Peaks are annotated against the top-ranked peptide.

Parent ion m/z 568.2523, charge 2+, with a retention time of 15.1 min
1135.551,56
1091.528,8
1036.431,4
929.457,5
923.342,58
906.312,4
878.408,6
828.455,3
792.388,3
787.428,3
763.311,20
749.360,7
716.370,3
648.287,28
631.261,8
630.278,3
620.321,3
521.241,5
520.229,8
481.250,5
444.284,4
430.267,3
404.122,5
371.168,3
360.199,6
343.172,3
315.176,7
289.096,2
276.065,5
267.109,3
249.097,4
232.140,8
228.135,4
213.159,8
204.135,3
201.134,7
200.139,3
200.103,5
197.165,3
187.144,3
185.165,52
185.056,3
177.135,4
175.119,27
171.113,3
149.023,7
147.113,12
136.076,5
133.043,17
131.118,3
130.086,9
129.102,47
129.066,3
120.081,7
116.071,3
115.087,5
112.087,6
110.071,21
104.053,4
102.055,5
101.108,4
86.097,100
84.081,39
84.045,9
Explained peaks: 84.05 -> immonium Q-NH3 | 86.10 -> immonium L/I | 112.09 -> immonium R-NH3 | 133.04 -> immonium C(cam) | 175.12 -> y1 | 185.17 -> a2 | 213.16 -> b2 | 232.14 -> y2 | 276.07 -> internal-C(+57.02)D | 289.10 -> internal-QC(+57.02) | 343.17 -> y3-NH3 | 360.20 -> y3 | 404.12 -> internal-C(+57.02)DQ | 520.23 -> y4 | 631.26 -> y5-NH3 | 648.29 -> y5 | 763.31 -> y6 | 906.31 -> y7-NH3 | 923.34 -> y7 | 1036.43 -> y8
Candidate: VIC(+57.02)DQC(+57.02)QGR
Match confidence: almost certain
Calculated mass: 1134.4910 Da
Precursor error: -0.8 ppm
Intensity explained: 52%
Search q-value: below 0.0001
Protein: Putative hsp40, subfamily A, members 1,2,4 (G4V805)
Taxon: Schistosoma mansoni
Observed mass: 1134.490 Da

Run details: The sample was obtained from Schistosoma mansoni. Recorded for this sample: material: male head; time: adult, 45 days after mouse infection; sex: male. The peptides result from digestion with trypsin.